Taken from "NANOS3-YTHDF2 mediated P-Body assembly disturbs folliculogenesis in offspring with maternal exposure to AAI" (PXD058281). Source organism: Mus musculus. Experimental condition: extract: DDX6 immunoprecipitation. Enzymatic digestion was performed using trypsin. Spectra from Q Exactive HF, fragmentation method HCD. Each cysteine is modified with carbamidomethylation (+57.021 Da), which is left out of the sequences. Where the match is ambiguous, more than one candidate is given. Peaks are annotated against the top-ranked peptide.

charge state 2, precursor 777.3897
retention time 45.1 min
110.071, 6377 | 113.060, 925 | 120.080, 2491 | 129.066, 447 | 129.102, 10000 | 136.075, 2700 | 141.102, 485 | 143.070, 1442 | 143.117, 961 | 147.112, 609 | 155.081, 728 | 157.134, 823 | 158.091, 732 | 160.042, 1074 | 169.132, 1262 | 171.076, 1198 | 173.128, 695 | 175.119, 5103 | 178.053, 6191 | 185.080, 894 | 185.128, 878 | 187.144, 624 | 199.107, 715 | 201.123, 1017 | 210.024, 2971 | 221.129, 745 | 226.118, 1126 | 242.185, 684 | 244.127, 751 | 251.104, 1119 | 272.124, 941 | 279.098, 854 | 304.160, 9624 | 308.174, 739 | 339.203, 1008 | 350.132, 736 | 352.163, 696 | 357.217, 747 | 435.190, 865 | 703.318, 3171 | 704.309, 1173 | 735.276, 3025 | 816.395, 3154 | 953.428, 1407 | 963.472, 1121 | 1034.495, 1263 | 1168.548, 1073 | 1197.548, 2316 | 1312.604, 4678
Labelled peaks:
y2	304.16
imm(H)	110.07
y1	175.12
y10	1312.60
y5	703.32
y6	816.40
imm(Y)	136.08
imm(F)	120.08
y9	1197.55
y8	1034.50
y7	963.47
internal-DY-CO	251.10
b3-H2O	339.20
internal-DY	279.10
internal-KD	244.13
b3	357.22
internal-DYA	350.13
y1-NH3	158.09
b2	242.19
Proposed peptide: LKDYAFIHFDER
Chance of being right: 0.99
PTMs: none; Calculated mass: 1552.7674 Da; Mass error: -1.7 ppm; Intensity explained: 52%; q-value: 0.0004; From protein: Heterogeneous nuclear ribonucleoprotein Q (Syncrip, Q7TMK9); Residues: 370-381; Order taken from the database: L1-K2, H8-D10